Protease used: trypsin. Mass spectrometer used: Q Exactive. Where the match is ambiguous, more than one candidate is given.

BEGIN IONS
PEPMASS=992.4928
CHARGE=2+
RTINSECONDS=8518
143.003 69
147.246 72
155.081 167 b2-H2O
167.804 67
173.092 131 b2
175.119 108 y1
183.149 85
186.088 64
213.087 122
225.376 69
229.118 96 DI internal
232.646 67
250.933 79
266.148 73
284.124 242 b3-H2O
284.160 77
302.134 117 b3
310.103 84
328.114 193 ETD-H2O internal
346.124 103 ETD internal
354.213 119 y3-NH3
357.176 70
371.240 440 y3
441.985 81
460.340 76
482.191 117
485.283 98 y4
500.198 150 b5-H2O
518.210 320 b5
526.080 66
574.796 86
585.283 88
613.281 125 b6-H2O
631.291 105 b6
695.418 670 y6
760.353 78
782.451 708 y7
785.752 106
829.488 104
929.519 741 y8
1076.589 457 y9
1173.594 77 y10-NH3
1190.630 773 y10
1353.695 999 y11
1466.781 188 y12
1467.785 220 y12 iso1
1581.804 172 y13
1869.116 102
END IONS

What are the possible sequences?
ATETDIYNFFSPLNPVR
Confidence: 99%

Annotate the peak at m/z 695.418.
Peak at m/z 695.418, assigned y6: the last 6 residues (PLNPVR), charge 1+.